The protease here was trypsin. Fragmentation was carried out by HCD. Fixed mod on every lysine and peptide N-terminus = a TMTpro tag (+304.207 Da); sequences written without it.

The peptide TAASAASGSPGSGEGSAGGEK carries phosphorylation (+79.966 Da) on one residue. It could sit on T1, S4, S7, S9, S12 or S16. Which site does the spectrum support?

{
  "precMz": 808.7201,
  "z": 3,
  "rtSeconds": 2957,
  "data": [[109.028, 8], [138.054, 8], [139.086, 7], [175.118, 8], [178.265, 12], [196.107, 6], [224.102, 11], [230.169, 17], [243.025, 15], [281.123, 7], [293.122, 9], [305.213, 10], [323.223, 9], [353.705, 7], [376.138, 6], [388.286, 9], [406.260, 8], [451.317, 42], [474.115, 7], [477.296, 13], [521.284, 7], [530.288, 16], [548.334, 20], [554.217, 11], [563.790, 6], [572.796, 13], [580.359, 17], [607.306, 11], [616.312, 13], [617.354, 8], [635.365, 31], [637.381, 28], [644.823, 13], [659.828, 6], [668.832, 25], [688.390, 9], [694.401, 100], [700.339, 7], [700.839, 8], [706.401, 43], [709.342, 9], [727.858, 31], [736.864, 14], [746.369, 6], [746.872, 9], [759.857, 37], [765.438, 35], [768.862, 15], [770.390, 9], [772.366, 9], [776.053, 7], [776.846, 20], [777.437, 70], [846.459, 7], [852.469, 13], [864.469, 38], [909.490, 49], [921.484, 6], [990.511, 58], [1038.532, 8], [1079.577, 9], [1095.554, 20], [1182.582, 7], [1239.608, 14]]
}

Compatible with b7 at 864.469 and b8 at 921.484: S9. Not compatible: S7. Localization to S9 is in line with y12++ at 668.832, y10 at 1182.582 and y11 at 1239.608; localization to S12 is not. The observation of b5 at 706.401, b6 at 777.437 and b7 at 864.469 is consistent with S9 and inconsistent with S4. S9 is the site: TAASAASGS[Phospho]PGSGEGSAGGEK.

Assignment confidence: very high
Identified fragments: 305.213: intact tag; 406.260: b1; 451.317: y1; 477.296: b2; 548.334: b3; 580.359: y2; 617.354: b4-H2O; 635.365: b4; 637.381: y3; 659.828: y12-H2O++; 668.832: y12++; 688.390: b5-H2O; 694.401: y4; 706.401: b5; 765.438: y5; 776.053: prec-H3PO4+++; 777.437: b6; 846.459: b7-H2O; 852.469: y6; 864.469: b7; 909.490: y7; 921.484: b8; 990.511: b9-H3PO4; 1038.532: y8; 1095.554: y9; 1182.582: y10; 1239.608: y11